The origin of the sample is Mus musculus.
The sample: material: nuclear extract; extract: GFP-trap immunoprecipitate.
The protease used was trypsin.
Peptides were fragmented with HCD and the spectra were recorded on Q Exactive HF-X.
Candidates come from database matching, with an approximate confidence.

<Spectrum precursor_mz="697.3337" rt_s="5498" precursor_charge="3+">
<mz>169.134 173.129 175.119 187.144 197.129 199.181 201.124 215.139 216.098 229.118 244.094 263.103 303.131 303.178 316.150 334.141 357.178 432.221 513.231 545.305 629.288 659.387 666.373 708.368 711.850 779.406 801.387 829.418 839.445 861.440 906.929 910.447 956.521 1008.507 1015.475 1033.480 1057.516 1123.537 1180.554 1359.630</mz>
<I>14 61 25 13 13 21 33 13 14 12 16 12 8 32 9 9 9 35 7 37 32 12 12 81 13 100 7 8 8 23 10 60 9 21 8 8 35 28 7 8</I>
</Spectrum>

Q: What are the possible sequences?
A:
* SLDTNSLSSQFMAYIEQR [very high]

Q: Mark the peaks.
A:
| m/z | ion |
|---|---|
| 173.13 | a2 |
| 175.12 | y1 |
| 201.12 | b2 |
| 216.10 | internal-TN |
| 229.12 | internal-LD |
| 303.13 | internal-TNS |
| 303.18 | y2 |
| 316.15 | b3 |
| 432.22 | y3 |
| 513.23 | b5-H2O |
| 545.31 | y4 |
| 708.37 | y5 |
| 779.41 | y6 |
| 910.45 | y7 |
| 1015.48 | b10-H2O |
| 1033.48 | b10 |
| 1057.52 | y8 |
| 1180.55 | b11 |
| 1359.63 | y11 |

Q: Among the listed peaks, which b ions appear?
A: b2, b3, b10 and b11.